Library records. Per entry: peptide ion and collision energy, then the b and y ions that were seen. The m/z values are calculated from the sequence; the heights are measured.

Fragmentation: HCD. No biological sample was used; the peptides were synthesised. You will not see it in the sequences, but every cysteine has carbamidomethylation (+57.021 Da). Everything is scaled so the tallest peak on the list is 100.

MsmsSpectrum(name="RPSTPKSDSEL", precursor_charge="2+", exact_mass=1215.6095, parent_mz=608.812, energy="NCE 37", ions=[(132.102,8,"y1"),(254.161,13,"b2"),(261.145,6,"y2"),(334.198,6,"b6++"),(341.193,7,"b3"),(348.177,4,"y3"),(377.714,20,"b7++"),(435.227,38,"b8++"),(442.241,100,"b4"),(478.743,13,"b9++"),(539.294,7,"b5"),(543.265,38,"b10++"),(667.389,48,"b6"),(678.330,4,"y6"),(754.421,17,"b7"),(775.383,10,"y7"),(869.448,46,"b8"),(956.480,9,"b9"),(1060.516,4,"y10"),(1085.522,4,"b10")])

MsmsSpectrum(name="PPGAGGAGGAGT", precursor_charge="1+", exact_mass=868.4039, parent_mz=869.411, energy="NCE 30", ions=[(323.171,71,"b4"),(380.193,59,"b5"),(437.214,70,"b6"),(490.226,36,"y7"),(508.251,100,"b7"),(547.247,56,"y8"),(565.273,34,"b8"),(622.294,51,"b9"),(693.331,72,"b10"),(750.353,49,"b11"),(772.358,52,"y11")])

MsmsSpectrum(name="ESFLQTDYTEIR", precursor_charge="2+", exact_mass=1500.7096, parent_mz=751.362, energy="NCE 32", ions=[(175.119,18,"y1"),(217.082,14,"b2"),(288.203,24,"y2"),(364.150,29,"b3"),(417.246,9,"y3"),(477.234,6,"b4"),(518.293,14,"y4"),(681.357,45,"y5"),(796.384,33,"y6"),(897.431,100,"y7"),(1025.490,76,"y8"),(1138.574,36,"y9"),(1285.642,8,"y10")])